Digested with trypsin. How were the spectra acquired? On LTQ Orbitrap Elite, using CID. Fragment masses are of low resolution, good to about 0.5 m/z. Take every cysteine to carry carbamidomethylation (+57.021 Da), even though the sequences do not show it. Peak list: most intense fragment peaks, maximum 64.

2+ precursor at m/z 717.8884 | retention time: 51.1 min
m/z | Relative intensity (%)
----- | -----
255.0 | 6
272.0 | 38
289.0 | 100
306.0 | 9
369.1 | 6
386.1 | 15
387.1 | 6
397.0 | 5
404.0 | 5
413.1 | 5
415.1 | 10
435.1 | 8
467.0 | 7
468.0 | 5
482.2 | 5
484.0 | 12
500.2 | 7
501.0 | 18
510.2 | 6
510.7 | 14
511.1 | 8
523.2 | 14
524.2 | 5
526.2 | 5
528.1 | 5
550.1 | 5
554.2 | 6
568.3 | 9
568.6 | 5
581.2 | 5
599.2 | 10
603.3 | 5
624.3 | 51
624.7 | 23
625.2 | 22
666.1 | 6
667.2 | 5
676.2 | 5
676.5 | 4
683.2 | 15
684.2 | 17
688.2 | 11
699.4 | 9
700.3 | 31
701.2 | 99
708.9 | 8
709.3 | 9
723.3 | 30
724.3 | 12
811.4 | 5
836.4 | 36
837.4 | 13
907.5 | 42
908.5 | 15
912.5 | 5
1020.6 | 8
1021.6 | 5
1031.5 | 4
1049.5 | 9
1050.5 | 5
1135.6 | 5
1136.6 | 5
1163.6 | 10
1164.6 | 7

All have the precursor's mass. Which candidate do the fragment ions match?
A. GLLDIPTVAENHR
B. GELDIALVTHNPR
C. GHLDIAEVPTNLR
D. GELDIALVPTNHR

Result: B, GELDIALVTHNPR. Count of matched b and y ions: 0 for A, 19 for B, 4 for C and 14 for D.

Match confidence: very strong, 99%
Ions assigned: 272.0 [y2 or a3]; 369.1 [y3-NH3]; 386.1 [y3]; 397.0 [b4-H2O]; 415.1 [b4]; 500.2 [a5]; 510.2 [b5-H2O]; 510.7 [y9++]; 523.2 [y4]; 524.2 [y4 13C]; 528.1 [b5]; 568.3 [y10++]; 581.2 [b6-H2O]; 599.2 [b6]; 624.3 [y5]; 624.7 [y11++]; 708.9 [p-H2O++]; 723.3 [y6]; 724.3 [y6 13C]; 811.4 [b8]; 836.4 [y7]; 837.4 [y7 13C]; 907.5 [y8]; 908.5 [y8 13C]; 912.5 [b9]; 1020.6 [y9]; 1031.5 [b10-H2O]; 1049.5 [b10]; 1050.5 [b10 13C]; 1163.6 [b11]; 1164.6 [b11 13C]